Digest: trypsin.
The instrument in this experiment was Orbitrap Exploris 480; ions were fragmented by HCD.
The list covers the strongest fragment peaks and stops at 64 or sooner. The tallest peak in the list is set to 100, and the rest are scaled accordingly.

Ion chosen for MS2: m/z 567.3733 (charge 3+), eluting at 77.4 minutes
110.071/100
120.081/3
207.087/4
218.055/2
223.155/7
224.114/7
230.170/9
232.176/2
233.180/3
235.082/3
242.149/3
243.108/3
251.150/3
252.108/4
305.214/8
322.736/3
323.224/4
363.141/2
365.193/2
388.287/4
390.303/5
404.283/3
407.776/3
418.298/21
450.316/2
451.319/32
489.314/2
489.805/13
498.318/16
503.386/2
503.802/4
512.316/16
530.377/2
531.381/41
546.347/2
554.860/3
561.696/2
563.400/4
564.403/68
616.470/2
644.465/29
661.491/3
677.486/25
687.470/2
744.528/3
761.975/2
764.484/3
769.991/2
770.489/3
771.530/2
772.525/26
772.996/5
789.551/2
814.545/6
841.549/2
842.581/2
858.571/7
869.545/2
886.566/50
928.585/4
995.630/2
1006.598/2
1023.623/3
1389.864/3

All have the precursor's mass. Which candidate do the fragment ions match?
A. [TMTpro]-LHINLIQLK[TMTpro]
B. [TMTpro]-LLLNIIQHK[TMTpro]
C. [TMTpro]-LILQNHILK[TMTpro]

Selected: C, [TMTpro]-LILQNHILK[TMTpro]. b and y ions that find a matching peak: 3 for A, 4 for B and 13 for C.

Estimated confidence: 99%
Peaks accounted for:
110.071 → imm H
223.155 → int. HI-28
224.114 → int. NH-28
242.149 → int. LQ
243.108 → int. QN
251.150 → int. HI
252.108 → int. NH
305.214 → tag ion
365.193 → int. NHI
390.303 → a1
407.776 → y4^2+
418.298 → b1
451.319 → y1
503.386 → a2
503.802 → b6-17^2+
512.316 → b6^2+
531.381 → b2
561.696 → p-17^3+
564.403 → y2
616.470 → a3
644.465 → b3
677.486 → y3
744.528 → a4
772.525 → b4
814.545 → y4
858.571 → a5
869.545 → b5-17
886.566 → b5
928.585 → y5
995.630 → a6
1006.598 → b6-17
1023.623 → b6